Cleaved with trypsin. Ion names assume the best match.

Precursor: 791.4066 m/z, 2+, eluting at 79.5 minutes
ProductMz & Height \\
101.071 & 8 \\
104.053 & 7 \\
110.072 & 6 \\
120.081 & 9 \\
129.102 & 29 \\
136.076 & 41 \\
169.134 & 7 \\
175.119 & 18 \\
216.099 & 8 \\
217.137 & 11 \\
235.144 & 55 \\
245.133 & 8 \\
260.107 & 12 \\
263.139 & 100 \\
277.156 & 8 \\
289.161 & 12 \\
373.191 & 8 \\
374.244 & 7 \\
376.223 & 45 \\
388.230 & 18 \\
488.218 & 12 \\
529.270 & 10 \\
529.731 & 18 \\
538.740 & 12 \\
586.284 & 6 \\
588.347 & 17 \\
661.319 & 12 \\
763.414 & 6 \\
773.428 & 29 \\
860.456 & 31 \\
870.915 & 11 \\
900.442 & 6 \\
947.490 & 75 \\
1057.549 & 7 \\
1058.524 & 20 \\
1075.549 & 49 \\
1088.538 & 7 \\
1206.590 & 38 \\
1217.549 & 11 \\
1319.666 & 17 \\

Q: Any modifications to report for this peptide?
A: The answer is no.

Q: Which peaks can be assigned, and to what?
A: 175.119 -> y1 | 289.161 -> y2 | 388.230 -> y3 | 588.347 -> y5 | 773.428 -> y7 | 860.456 -> y8 | 947.490 -> y9 | 1075.549 -> y10 | 1206.590 -> y11 | 1319.666 -> y12 | 263.139 -> b2 | 376.223 -> b3 | 1058.524 -> y10-NH3 | 529.270 -> y10-H2O^2+ | 235.144 -> a2 | 216.099 -> internal-QS | 217.137 -> internal-LM-CO | 245.133 -> internal-LM | 260.107 -> internal-MQ | 277.156 -> internal-YL | 373.191 -> internal-LMQ | 101.071 -> immonium Q | 104.053 -> immonium M | 136.076 -> immonium Y

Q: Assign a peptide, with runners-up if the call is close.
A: VYLMQSSGQSIVNR
Confidence in the match: 0.99

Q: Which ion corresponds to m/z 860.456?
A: The ion y8 accounts for m/z 860.456: the last 8 residues (SGQSIVNR), charge 1+.